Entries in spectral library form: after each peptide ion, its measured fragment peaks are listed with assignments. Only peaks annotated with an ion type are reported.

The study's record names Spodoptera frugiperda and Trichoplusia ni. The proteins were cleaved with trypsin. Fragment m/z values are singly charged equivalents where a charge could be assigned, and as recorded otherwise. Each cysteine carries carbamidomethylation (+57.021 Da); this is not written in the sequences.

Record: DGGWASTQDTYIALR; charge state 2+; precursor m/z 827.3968
[159.092,58%] (immonium W)
[175.119,13%] (y1)
[202.083,3%] (a3)
[288.206,3%] (y2)
[359.242,15%] (y3)
[388.163,11%] (a4)
[416.156,11%] (b4)
[487.195,14%] (b5)
[736.436,23%] (y6)
[851.461,15%] (y7)
[979.526,30%] (y8)
[1080.575,39%] (y9)
[1167.600,100%] (y10)
[1238.633,43%] (y11)
Estimated confidence: 99%

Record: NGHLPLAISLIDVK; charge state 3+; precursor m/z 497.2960
[129.103,10%] (y1-H2O)
[130.086,4%] (y1-NH3)
[147.113,18%] (y1)
[173.128,15%] (internal IS-CO)
[201.124,15%] (internal IS)
[246.182,29%] (y2)
[309.131,23%] (b3)
[361.209,16%] (y3)
[422.214,48%] (b4)
[429.234,12%] (internal SLID)
[474.295,26%] (y4)
[519.271,12%] (b5)
[587.379,21%] (y5)
[632.352,20%] (b6)
[674.408,100%] (y6)
[703.386,82%] (b7)
[787.488,11%] (y7)
[858.528,4%] (y8)
Estimated confidence: 99%